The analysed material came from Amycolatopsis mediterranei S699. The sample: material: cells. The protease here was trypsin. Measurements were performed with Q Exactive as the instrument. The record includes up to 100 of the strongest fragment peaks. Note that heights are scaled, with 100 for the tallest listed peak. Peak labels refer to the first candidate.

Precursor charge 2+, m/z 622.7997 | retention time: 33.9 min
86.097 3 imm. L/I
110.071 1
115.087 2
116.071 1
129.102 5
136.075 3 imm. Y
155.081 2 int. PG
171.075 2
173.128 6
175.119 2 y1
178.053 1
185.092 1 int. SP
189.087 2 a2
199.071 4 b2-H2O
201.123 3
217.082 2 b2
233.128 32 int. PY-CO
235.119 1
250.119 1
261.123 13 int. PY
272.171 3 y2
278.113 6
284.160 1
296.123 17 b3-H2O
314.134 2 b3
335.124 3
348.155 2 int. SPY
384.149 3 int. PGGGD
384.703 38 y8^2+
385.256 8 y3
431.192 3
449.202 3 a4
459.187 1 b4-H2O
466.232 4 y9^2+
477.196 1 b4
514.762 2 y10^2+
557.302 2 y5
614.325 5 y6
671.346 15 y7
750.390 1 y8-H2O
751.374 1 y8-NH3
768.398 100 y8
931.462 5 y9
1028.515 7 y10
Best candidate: ESPYPGGGDLPR
Assignment confidence: very strong
Modifications: none
Elemental formula: C54H81N15O19
Error: +1.2 ppm
Bond coverage: 9 of 11
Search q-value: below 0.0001
Protein match: N5,N10-methylenetetrahydromethanopterin reductase-related protein (RAM_12710, A0A9R0NUW0)
Protein positions: 44-55
Protein's organism: Amycolatopsis mediterranei
Measured neutral mass: 1243.585 Da